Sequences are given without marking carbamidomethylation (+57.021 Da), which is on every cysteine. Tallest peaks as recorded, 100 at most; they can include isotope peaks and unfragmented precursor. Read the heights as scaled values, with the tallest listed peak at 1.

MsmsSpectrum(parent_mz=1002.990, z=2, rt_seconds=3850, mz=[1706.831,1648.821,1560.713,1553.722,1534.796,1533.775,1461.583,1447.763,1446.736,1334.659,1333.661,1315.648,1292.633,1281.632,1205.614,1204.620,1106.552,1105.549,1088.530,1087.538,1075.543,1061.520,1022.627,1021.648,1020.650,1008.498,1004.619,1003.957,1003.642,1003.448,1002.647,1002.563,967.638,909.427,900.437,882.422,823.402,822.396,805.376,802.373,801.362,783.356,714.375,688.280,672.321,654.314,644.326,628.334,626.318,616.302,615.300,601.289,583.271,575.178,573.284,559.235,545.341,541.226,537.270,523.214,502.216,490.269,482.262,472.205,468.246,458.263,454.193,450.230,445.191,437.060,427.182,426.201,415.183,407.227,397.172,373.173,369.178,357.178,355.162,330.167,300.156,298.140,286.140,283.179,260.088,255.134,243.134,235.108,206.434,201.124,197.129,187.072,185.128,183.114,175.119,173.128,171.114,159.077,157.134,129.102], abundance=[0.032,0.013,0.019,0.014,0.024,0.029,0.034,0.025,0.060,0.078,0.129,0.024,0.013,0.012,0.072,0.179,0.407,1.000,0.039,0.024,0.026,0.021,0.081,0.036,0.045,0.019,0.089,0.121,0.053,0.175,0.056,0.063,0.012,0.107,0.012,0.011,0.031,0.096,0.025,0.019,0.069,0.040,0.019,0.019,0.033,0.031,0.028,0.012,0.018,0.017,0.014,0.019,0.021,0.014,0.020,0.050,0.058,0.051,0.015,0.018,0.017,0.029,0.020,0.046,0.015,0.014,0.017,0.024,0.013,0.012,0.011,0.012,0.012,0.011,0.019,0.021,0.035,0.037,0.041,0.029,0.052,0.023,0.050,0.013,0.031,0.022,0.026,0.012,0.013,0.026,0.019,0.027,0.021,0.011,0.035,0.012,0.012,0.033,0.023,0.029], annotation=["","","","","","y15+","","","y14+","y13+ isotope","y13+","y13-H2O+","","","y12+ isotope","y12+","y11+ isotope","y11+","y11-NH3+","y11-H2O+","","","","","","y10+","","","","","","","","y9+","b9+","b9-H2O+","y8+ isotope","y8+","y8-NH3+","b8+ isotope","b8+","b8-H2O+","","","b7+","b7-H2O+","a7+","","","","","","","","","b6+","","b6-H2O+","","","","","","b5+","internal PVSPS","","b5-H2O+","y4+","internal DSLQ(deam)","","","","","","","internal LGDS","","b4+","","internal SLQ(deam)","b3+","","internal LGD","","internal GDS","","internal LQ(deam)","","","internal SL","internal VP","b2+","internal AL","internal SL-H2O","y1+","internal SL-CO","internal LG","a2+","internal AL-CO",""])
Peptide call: DALGDSLQ(deam)VPVSPSSTTSSR - confident
Modified residues: deamidation on Q8 | Backbone bonds with an ion: 13 of 19 | Organism: Homo sapiens | Precursor neutral mass: 2003.965 Da | Residues whose order the peaks leave open: D1-A2, P13-T16, T17-S19

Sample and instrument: organism=Homo sapiens. Digestion: trypsin. Acquired with HCD fragmentation.